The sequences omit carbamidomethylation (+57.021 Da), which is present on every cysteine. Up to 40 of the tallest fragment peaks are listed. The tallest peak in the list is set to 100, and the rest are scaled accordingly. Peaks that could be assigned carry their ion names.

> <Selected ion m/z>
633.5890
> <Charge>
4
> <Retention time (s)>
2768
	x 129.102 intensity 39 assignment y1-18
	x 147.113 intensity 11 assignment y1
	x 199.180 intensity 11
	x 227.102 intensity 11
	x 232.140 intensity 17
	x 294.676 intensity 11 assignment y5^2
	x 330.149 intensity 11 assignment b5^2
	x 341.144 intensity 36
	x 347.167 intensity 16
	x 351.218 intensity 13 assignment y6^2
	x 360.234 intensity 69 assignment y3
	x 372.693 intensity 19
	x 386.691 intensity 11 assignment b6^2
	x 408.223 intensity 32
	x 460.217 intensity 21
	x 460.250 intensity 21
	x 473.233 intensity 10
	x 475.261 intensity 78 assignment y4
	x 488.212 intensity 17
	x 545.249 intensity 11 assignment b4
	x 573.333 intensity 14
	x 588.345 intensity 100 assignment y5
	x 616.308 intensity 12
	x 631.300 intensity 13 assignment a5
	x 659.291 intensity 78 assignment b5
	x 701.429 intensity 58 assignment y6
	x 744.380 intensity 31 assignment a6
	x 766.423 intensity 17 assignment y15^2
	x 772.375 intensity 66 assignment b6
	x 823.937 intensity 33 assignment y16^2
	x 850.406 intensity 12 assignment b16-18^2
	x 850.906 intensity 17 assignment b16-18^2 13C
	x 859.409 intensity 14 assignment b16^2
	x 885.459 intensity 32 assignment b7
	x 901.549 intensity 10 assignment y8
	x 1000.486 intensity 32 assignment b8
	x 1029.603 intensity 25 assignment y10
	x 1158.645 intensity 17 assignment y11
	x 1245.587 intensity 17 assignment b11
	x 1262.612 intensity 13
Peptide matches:
1. ERVCNLIDSGTKEGASILLDGRK 99%
Theoretical neutral mass: 2530.3173 Da; Precursor error: +3.8 ppm; Protein match: Methylmalonate-semialdehyde/malonate-semialdehyde dehydrogenase [acylating], mitochondrial (ALDH6A1, Q02252); Residues: 365-387; Order not shown by the fragments: E1-C4, S9-T11, G14-A15, G21-R22

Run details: The sample is from Homo sapiens. Conditions of this sample: clinical group: histologically normal; time: fetal; material: heart; extract: basic reversed-phase peptide fractionation; method: basic reversed-phase fractionation, LTQ Orbitrap Elite; fraction: 06. Proteolysis was carried out with trypsin. The data were collected using HCD fragmentation.